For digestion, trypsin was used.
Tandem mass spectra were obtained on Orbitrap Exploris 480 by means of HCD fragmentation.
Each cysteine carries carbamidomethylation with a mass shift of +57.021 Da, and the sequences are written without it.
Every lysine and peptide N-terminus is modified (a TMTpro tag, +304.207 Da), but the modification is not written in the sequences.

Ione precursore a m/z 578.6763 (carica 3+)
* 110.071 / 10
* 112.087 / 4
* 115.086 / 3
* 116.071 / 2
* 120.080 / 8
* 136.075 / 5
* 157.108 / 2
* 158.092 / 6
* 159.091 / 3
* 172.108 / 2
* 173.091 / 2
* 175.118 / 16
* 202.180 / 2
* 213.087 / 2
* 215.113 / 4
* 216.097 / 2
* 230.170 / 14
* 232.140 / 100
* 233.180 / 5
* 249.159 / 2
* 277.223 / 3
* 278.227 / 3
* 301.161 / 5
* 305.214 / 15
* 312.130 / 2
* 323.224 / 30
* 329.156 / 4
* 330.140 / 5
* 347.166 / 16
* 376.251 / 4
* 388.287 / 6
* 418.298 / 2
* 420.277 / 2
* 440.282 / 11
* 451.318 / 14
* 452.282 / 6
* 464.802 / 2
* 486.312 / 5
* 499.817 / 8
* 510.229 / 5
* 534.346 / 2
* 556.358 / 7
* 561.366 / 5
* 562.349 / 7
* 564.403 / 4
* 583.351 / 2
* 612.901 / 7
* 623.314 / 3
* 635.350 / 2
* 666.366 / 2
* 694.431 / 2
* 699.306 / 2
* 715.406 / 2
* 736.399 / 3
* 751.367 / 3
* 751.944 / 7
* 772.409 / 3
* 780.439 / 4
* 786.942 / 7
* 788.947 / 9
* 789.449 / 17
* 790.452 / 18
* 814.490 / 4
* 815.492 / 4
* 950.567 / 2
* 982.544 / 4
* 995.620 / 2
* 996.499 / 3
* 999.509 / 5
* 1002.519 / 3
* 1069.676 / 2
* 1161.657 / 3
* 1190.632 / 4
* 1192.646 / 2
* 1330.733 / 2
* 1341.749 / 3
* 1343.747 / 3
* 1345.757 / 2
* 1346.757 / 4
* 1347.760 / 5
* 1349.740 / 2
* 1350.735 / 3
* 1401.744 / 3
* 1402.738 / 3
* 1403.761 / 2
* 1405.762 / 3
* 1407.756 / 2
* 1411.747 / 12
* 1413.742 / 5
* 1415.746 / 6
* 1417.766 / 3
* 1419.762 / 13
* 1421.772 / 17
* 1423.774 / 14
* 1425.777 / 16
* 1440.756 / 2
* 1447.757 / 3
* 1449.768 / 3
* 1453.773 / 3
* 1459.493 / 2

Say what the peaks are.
{"175.118": "y1 +R", "232.140": "y2 +G", "347.166": "y3 +N(+0.98)", "510.229": "y4 +Y", "623.314": "y5 +L", "736.399": "y6 +L", "452.282": "b1 +F", "499.817": "b3^2 +NK", "556.358": "b4^2 +L", "612.901": "b5^2 +L", "694.431": "b6^2 +Y", "751.944": "b7^2 +N(+0.98)", "157.108": "y1-H2O", "158.092": "y1-NH3", "215.113": "y2-NH3", "329.156": "y3-H2O", "330.140": "y3-NH3", "112.087": "immonium R-NH3", "120.080": "immonium F", "136.075": "immonium Y", "305.214": "whole tag"}

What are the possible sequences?
#1 FNKLLYN(+0.98)GR [confident, 99%]

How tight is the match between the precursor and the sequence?
theoretical_mz=578.6780; error=-2.9 ppm.

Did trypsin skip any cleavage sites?
n = 1; after K3.